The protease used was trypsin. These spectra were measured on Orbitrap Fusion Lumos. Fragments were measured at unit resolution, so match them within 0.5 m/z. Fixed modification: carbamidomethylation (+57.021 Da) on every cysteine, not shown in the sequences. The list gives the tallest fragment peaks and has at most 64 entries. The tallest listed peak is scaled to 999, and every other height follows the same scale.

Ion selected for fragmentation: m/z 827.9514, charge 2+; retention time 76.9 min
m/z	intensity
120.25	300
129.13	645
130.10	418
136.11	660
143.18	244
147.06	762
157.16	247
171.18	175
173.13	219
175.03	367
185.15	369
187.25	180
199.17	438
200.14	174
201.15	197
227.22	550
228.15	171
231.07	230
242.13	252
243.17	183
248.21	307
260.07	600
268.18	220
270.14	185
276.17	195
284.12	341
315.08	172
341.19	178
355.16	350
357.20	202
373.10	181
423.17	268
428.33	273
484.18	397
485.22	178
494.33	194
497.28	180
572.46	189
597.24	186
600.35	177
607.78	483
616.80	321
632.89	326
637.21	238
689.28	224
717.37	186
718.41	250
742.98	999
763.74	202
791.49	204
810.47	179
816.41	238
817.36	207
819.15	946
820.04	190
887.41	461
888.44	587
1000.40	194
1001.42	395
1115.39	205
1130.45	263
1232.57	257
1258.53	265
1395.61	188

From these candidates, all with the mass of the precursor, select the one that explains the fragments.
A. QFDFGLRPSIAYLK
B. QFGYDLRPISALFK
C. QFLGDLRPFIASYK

The peptide is QFDFGLRPSIAYLK (A).

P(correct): 99%
Identified fragments: 147.06 (y1) | 260.07 (y2) | 423.17 (y3) | 494.33 (y4) | 791.49 (y7) | 632.89 (y11(2+)) | 276.17 (b2) | 1232.57 (b11) | 616.80 (b11(2+)) | 1395.61 (b12) | 129.13 (y1-18) | 242.13 (y2-18) | 373.10 (b3-18) | 248.21 (a2) | 819.15 (precursor-18(2+)) | 120.25 (F immonium) | 136.11 (Y immonium)